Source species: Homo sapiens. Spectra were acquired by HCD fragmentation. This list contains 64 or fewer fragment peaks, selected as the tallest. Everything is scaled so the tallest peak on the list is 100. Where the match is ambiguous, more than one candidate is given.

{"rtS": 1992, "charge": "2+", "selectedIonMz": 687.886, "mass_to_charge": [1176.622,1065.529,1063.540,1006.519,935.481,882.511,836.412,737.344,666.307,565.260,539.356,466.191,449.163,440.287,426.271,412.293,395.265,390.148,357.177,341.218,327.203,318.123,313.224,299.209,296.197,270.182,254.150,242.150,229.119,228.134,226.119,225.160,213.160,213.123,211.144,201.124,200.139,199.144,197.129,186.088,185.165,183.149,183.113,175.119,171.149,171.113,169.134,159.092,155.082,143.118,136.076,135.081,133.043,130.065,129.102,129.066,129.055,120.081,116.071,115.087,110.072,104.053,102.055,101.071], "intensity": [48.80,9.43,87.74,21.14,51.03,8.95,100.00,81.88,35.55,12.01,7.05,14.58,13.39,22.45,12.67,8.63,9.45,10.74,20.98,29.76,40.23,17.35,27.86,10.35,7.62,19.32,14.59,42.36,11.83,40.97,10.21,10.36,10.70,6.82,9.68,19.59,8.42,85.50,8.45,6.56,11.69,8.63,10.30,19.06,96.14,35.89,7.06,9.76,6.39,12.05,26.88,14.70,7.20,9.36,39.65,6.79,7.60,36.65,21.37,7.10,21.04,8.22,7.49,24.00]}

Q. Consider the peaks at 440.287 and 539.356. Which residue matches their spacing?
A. A residue mass of 99.068, that of valine (V), matches the observed gap of 99.069.

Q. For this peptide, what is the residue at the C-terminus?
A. R (arginine).

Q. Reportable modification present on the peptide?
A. Yes, it bears carbamidomethylation on C12.

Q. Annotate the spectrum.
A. 836.41 y7 | 171.15 a2 | 1063.54 y10 | 199.14 b2 | 737.34 y6 | 935.48 y8 | 1176.62 y11 | 242.15 internal IGA | 228.13 internal GAV | 327.20 internal GAVV | 171.11 internal IG | 666.31 y5 | 341.22 internal VIGA | 101.07 internal GA-CO | 440.29 b5 | 1006.52 y9 | 201.12 internal TV | 270.18 internal VIG | 175.12 y1 | 318.12 y2-NH3 | 466.19 y3 | 449.16 y3-NH3 | 143.12 internal IG-CO | 565.26 y4 | 185.17 internal VI-CO | 213.16 internal VI | 183.11 internal TV-H2O | 412.29 a5 | 104.05 immonium M | 133.04 immonium C(cam) | 539.36 b6 | 129.07 internal GA

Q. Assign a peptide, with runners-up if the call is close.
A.
#1 VVIGAVVATVMC(+57.02)R, probability 99%

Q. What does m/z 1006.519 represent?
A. For m/z 1006.519, the assignment is y9: the last 9 residues (AVVATVMCR), charge 1+.

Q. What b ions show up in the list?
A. b2, b5 and b6.

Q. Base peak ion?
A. mz=836.412; ion=y7; description=the last 7 residues (VATVMCR), charge 1+

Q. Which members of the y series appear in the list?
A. y1, y3, y4, y5, y6, y7, y8, y9, y10 and y11.